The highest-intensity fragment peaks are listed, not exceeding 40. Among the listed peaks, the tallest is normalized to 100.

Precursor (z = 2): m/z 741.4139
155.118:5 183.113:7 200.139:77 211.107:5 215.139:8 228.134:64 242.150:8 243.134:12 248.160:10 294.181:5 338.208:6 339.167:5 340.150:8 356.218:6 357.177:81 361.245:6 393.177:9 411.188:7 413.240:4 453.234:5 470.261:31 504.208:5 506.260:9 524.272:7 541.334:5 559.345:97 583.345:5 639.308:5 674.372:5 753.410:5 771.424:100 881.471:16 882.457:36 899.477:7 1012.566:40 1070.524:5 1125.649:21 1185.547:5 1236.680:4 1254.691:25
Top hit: NIEILQPDPTITK (0.99)
Formula: C66H112N16O22
Theoretical neutral mass: 1480.8137 Da
Precursor error: -0.3 ppm
Matched intensity: 93%
Protein's organism: Flavobacterium johnsoniae
Order not shown by the fragments: N1-I2, P9-T10, T12-K13
Fragment assignments: 771.424 -> y7, 559.345 -> y5, 357.177 -> b3, 200.139 -> a2, 228.134 -> b2, 1012.566 -> y9, 882.457 -> y8-NH3, 470.261 -> b4, 1254.691 -> y11, 1125.649 -> y10, 881.471 -> y8-H2O, 243.134 -> internal IE, 248.160 -> y2, 340.150 -> b3-NH3, 242.150 -> internal LQ, 215.139 -> internal TI, 899.477 -> y8, 524.272 -> internal PDPTI, 411.188 -> internal PDPT, 338.208 -> internal IEI-H2O, 356.218 -> internal IEI, 361.245 -> y3, 541.334 -> y5-H2O, 339.167 -> b3-H2O, 453.234 -> b4-NH3, 753.410 -> y7-H2O, 583.345 -> b5, 674.372 -> y6, 211.107 -> b2-NH3, 1236.680 -> y11-H2O, 413.240 -> internal PTIT

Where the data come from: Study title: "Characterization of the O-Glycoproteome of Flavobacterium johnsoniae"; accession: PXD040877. The sample was prepared from Flavobacterium johnsoniae UW101. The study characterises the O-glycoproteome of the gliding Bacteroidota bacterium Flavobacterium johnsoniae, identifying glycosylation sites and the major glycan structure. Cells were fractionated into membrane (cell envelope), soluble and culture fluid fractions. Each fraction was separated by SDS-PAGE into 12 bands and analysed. Experimental condition: strain: UW101; extract: SDS-PAGE gel bands, trypsin digest. Digested with trypsin. The measurements were made on Orbitrap Fusion Lumos.